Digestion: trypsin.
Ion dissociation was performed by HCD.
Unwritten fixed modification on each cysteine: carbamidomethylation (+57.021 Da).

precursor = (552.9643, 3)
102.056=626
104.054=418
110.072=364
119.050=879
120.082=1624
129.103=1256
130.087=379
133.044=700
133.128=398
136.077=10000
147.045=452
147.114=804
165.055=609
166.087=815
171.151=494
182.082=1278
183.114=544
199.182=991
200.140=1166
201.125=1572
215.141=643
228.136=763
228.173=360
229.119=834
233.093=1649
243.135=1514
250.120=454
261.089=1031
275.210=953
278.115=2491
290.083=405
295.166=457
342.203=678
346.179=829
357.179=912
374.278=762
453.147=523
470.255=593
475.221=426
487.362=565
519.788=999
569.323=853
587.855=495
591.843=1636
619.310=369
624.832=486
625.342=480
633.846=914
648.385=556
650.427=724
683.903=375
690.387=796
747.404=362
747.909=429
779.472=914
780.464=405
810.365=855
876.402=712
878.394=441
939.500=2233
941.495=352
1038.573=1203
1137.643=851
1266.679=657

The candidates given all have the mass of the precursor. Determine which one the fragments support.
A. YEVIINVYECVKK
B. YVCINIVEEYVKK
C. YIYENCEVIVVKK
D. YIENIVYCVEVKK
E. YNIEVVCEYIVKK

Answer: E
Totals of matched b and y ions: 4 for A, 4 for B, 4 for C, 6 for D and 18 for E.

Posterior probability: 0.99
Interpreted peaks: 136.077 is immonium Y; 278.115 is b2; 939.500 is y7; 201.125 is internal-EV-CO; 243.135 is internal-IE; 129.103 is y1-H2O; 1038.573 is y8; 200.140 is internal-NI-CO; 261.089 is b2-NH3; 519.788 is y8 2+; 275.210 is y2; 779.472 is y6; 633.846 is y10 2+; 357.179 is internal-NIE; 569.323 is y9 2+; 1137.643 is y9; 229.119 is internal-EV; 147.114 is y1; 690.387 is y11 2+; 228.136 is internal-NI; 374.278 is y3; 650.427 is y5; 133.044 is immonium C(cam); 342.203 is internal-IEV; 1266.679 is y10; 215.141 is internal-IE-CO; 102.056 is immonium E; 470.255 is y7 2+; 487.362 is y4; 453.147 is internal-CEY; 624.832 is y10-H2O 2+; 250.120 is a2; 747.909 is y12 2+ iso1; 290.083 is internal-CE; 130.087 is y1-NH3; 619.310 is b5; 747.404 is y12 2+; 228.173 is internal-VK